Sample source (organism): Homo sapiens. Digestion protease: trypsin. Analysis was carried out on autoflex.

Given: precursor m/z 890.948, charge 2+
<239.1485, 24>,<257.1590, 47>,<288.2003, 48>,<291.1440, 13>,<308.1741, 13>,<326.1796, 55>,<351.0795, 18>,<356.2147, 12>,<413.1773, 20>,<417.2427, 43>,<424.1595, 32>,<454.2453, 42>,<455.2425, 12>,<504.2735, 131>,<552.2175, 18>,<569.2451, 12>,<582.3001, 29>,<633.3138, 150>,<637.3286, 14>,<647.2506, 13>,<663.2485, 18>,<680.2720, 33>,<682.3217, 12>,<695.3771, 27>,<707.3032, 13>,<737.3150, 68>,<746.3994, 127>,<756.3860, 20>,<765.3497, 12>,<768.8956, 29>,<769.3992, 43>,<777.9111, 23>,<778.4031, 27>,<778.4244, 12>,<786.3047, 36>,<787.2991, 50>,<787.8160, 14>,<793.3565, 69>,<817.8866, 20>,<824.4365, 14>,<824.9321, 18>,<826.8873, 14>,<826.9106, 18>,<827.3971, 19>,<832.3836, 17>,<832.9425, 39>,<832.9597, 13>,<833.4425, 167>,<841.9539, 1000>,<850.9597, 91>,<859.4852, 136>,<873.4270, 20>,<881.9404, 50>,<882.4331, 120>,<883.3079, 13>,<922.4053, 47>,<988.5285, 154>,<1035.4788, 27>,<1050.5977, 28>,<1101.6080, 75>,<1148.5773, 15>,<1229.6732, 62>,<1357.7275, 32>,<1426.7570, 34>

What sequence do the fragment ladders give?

Converting the precursor at m/z 890.948 (2+) to neutral mass gives 1779.881 Da.

For the y series, read from the C-terminus and start from water plus a proton (19.018):
y2 288.2003: +269.1825 = tentatively L/I + R, order unknown
y3 417.2427: +129.0424 = E
y4 504.2735: +87.0308 = S
y5 633.3138: +129.0403 = E
y6 746.3994: +113.0856 = L/I
y7 859.4852: +113.0858 = L/I
y8 988.5285: +129.0433 = E
y9 1101.6080: +113.0795 = L/I
y10 1229.6732: +128.0652 = Q
y11 1357.7275: +128.0543 = Q
What is left from the last y ion to MH+: 423.16 = a stretch that the mass alone does not identify

The b series is read from the N-terminus and starts from a proton (1.007):
b2 257.1590: +256.1517 = tentatively K + Q, order unknown
b3 424.1595: +167.0005 = S(+79.97)
b4 552.2175: +128.0580 = Q
b5 680.2720: +128.0545 = Q
b6 793.3565: +113.0845 = L/I
b7 922.4053: +129.0488 = E
b8 1035.4788: +113.0735 = L/I
b9 1148.5773: +113.0985 = L/I

Combined: (256.1517 Da)S(ph)QQLELLESE(269.1825 Da). These steps give only the mass of each gap. L stands for leucine or isoleucine, which have the same mass.

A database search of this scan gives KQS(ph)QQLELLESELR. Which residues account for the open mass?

256.1517: KQ, 256.154 by calculation
269.1825: LR, 269.185 by calculation
Calculated mass 1779.877 Da; observed 1779.881 Da.

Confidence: 99%
Labelled peaks: 288.20 y2, 417.24 y3, 504.27 y4, 633.31 y5, 746.40 y6, 859.49 y7, 988.53 y8, 1101.61 y9, 1229.67 y10, 1357.73 y11, 826.89 y13++, 257.16 b2, 424.16 b3, 552.22 b4, 680.27 b5, 793.36 b6, 922.41 b7, 1035.48 b8, 1148.58 b9, 1426.76 y12-H3PO4, 777.91 y13-H3PO4++, 817.89 y13-H2O++, 239.15 b2-H2O, 326.18 b3-H3PO4, 454.25 b4-H3PO4, 582.30 b5-H3PO4, 663.25 b5-NH3, 695.38 b6-H3PO4, 824.44 b7-H3PO4, 1050.60 b9-H3PO4, 841.95 parent-H3PO4++, 881.94 parent-H2O++, 882.43 parent-NH3++, 356.21 int. LEL